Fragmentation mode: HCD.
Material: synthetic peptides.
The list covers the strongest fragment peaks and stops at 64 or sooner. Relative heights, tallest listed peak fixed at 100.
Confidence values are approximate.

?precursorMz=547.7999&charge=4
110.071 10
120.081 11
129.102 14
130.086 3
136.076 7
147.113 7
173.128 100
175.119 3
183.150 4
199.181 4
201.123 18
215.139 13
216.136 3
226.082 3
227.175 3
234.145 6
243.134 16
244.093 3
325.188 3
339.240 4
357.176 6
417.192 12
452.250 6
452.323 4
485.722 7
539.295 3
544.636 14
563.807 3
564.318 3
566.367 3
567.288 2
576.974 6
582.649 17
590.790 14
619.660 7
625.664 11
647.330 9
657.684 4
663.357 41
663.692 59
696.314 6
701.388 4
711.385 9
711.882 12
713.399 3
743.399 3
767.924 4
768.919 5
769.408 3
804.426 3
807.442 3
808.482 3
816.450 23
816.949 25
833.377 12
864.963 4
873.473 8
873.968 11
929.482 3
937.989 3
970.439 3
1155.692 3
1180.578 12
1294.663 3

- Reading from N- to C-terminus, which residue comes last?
  That is lysine (K).

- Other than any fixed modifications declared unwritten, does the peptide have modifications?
  No.

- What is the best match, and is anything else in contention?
  SLLENPLKLPLHHEDAFSK
Posterior probability: 99%

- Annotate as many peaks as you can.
  110.071 is imm(H), 120.081 is imm(F), 129.102 is y1-18, 130.086 is y1-17, 147.113 is y1, 173.128 is a2, 199.181 is LL-28 internal, 201.123 is b2, 215.139 is LE-28 internal, 216.136 is y2-18, 226.082 is EN-18 internal, 227.175 is LL internal, 234.145 is y2, 243.134 is LE internal, 244.093 is EN internal, 325.188 is NPL internal, 339.240 is PLK internal, 357.176 is LEN internal, 417.192 is y7^2, 452.250 is y4, 452.323 is PLKL internal, 485.722 is y8^2, 544.636 is y14^3, 582.649 is y15^3, 590.790 is y10^2, 625.664 is y16^3, 647.330 is y11^2, 663.357 is y17^3, 663.692 is y17^3+i, 696.314 is y6, 711.385 is y12^2, 711.882 is y12^2+i, 767.924 is y13^2, 807.442 is y14-18^2, 816.450 is y14^2, 816.949 is y14^2+i, 833.377 is y7, 864.963 is y15-17^2, 873.473 is y15^2, 873.968 is y15^2+i, 929.482 is y16-17^2, 937.989 is y16^2, 970.439 is y8, 1180.578 is y10

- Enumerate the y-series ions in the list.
  y1, y2, y4, y6, y7, y8, y10, y11, y12, y13, y14, y15, y16 and y17.

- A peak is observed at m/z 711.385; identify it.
  At m/z 711.385: y12^2, corresponding to the last 12 residues (KLPLHHEDAFSK), charge 2+.